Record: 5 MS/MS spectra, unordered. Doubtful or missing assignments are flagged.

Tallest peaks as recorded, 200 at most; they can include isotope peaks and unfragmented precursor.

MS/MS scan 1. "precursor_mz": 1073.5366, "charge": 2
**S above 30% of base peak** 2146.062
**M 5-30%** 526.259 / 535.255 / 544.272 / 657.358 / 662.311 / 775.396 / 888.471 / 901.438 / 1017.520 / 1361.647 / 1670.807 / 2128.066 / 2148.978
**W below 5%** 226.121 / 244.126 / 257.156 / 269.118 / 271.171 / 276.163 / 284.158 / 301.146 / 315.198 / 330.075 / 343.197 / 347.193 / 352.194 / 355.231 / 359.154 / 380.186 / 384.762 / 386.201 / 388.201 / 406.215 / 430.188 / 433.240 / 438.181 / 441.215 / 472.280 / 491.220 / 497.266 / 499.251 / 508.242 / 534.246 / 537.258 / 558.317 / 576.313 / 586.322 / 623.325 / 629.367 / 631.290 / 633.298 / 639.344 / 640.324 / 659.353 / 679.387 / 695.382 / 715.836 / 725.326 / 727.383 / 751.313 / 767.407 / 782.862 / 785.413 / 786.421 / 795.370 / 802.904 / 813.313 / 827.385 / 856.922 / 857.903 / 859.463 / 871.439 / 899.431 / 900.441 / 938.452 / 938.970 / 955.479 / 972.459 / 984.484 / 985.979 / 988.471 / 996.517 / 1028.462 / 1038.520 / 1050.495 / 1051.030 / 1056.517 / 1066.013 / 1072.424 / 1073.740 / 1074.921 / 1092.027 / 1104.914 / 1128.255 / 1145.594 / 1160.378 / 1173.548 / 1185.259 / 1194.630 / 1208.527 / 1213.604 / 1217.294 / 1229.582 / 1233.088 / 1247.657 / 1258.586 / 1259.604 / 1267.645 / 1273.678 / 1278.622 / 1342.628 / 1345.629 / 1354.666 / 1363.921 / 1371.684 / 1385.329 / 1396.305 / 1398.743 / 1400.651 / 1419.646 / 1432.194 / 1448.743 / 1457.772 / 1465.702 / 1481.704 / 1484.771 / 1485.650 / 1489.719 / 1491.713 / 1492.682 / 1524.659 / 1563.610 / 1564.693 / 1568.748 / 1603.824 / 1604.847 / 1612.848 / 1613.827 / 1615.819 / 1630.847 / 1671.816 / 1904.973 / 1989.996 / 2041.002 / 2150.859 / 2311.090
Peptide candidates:
1. ASLGSQLQDTQELLQEETR - 99%
Peak labels:
* 276.163 = y(2)
* 355.231 = internal LLQ
* 359.154 = internal TQE
* 386.201 = internal LGSQ
* 526.259 = b(6)-H2O
* 534.246 = y(4)
* 544.272 = b(6)
* 639.344 = b(7)-H2O
* 640.324 = b(7)-NH3
* 657.358 = b(7)
* 662.311 = y(5)
* 767.407 = b(8)-H2O
* 775.396 = y(6)
* 785.413 = b(8)
* 856.922 = y(14)-H2O^2
* 871.439 = y(7)-NH3
* 888.471 = y(7)
* 900.441 = b(9)
* 985.979 = y(17)-NH3^2
* 1017.520 = y(8)
* 1145.594 = y(9)
* 1229.582 = y(10)-NH3
* 1258.586 = b(12)
* 1354.666 = b(13)-NH3
* 1361.647 = y(11)
* 1371.684 = b(13)
* 1484.771 = b(14)
* 1489.719 = y(12)
* 2146.062 = parent

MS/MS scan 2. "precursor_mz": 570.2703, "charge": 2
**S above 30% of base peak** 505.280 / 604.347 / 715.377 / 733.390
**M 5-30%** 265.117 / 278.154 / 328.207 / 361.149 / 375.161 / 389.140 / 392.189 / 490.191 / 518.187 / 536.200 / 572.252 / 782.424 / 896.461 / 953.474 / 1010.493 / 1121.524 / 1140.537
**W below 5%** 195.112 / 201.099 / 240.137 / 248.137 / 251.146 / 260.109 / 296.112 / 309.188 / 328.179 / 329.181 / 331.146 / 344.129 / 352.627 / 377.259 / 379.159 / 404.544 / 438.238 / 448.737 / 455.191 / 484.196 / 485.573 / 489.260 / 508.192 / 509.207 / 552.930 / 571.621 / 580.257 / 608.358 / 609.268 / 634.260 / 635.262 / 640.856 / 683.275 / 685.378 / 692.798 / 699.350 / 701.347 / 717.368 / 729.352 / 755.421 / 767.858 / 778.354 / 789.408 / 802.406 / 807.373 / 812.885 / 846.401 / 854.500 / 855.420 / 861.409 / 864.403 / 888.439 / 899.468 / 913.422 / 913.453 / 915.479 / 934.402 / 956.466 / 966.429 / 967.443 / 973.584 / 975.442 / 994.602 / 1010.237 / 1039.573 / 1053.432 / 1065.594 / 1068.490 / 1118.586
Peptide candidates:
1. EGGYEVLNMK - 99%
Peak labels:
* 278.154 = y(2)
* 389.140 = b(4)-H2O
* 392.189 = y(3)
* 448.737 = y(7)^2
* 505.280 = y(4)
* 518.187 = b(5)-H2O
* 536.200 = b(5)
* 604.347 = y(5)
* 635.262 = b(6)
* 715.377 = y(6)-H2O
* 733.390 = y(6)
* 896.461 = y(7)
* 953.474 = y(8)
* 975.442 = b(9)-H2O
* 1010.493 = y(9)

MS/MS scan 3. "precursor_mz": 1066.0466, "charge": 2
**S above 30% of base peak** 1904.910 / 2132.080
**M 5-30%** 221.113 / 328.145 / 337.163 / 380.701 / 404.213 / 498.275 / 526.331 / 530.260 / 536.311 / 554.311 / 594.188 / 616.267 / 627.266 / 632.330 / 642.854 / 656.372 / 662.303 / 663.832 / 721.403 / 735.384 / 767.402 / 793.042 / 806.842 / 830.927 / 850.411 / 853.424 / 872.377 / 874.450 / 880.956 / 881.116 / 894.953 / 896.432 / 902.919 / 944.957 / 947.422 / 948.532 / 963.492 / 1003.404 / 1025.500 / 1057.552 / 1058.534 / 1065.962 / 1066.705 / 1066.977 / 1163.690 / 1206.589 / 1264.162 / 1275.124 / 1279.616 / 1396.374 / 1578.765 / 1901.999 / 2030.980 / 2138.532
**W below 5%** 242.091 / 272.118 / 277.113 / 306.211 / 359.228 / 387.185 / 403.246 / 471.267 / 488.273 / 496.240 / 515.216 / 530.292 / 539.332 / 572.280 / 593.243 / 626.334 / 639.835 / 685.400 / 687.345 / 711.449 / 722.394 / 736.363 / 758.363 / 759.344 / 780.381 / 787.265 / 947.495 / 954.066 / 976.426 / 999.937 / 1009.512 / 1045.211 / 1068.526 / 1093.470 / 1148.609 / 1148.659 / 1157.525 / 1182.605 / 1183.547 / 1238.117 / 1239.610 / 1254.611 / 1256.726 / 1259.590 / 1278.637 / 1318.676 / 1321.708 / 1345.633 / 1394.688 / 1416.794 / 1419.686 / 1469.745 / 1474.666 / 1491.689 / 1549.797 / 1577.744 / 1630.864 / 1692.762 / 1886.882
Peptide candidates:
1. LLPETPSDPFAIW(+31.99)QITDR - 30%
Peak labels:
* 536.311 = b(5)-H2O
* 554.311 = b(5)
* 627.266 = internal PETPSD
* 632.330 = y(5)
* 639.835 = y(10)^2
* 780.381 = y(13)-H2O^2
* 850.411 = y(6)
* 853.424 = b(8)
* 963.492 = y(7)
* 1009.512 = y(17)^2
* 1278.637 = y(10)
* 1577.744 = y(13)
* 1886.882 = y(16)-H2O
* 1904.910 = y(16)

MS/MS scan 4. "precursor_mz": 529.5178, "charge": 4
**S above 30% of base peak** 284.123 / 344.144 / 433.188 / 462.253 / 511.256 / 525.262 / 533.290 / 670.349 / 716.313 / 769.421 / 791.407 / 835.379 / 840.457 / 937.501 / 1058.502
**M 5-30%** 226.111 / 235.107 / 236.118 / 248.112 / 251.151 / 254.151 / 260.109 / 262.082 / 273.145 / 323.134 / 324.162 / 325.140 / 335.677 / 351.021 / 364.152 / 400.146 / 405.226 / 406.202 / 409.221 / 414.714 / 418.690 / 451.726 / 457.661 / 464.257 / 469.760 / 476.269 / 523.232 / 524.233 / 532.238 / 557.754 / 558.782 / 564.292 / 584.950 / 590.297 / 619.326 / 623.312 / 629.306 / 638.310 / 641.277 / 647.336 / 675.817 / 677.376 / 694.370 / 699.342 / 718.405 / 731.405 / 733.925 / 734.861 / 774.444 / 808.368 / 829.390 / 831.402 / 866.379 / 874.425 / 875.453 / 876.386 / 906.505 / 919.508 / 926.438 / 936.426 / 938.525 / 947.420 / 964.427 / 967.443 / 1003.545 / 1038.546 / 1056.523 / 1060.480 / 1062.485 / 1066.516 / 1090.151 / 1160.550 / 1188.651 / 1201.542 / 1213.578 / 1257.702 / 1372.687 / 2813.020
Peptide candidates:
1. TLASHHPADFTPAVHASLDK - 90%
Peak labels:
* 284.123 = internal PAD
* 324.162 = b(6)^2
* 335.677 = y(6)^2
* 433.188 = internal ASHH
* 462.253 = y(4)
* 525.262 = parent-NH3^4
* 532.238 = internal PADFT
* 533.290 = y(5)
* 619.326 = a(6)
* 629.306 = b(6)-H2O
* 638.310 = b(12)^2
* 647.336 = b(6)
* 670.349 = y(6)
* 734.861 = y(14)^2
* 769.421 = y(7)
* 840.457 = y(8)
* 919.508 = y(9)-H2O
* 937.501 = y(9)
* 1038.546 = y(10)
* 1160.550 = b(11)-H2O

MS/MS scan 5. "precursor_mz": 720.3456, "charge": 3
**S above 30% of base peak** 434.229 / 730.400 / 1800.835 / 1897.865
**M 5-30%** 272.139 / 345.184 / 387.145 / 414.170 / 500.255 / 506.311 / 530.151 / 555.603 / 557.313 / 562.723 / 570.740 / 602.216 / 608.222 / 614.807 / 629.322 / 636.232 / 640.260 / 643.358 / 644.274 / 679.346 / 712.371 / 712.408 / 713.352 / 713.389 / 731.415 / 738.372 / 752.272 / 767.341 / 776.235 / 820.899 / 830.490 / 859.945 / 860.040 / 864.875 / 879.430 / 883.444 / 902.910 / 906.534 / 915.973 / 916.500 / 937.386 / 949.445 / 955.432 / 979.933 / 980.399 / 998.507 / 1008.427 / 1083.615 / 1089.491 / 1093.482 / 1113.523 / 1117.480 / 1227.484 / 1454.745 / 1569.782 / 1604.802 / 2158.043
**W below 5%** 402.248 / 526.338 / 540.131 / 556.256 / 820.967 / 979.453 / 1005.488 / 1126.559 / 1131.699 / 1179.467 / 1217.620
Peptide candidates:
1. LFPC(+57.02)ADDLLDMHSHFLAR with an M+1 precursor - 99%
Peak labels:
* 434.229 = y(7)^2
* 506.311 = y(4)
* 643.358 = y(5)
* 713.389 = y(6)-NH3
* 730.400 = y(6)
* 820.899 = y(14)^2
* 949.445 = y(16)^2
* 998.507 = y(8)
* 1113.523 = y(9)
* 1454.745 = y(12)
* 1569.782 = y(13)
* 1800.835 = y(15)
* 1897.865 = y(16)
* 2158.043 = parent

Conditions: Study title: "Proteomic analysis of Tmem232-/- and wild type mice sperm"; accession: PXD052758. Taxon: Mus musculus. Enzymatic digestion was performed using trypsin. The peptides were measured on timsTOF Pro. Fragment m/z values are singly charged equivalents where a charge could be assigned, and as recorded otherwise.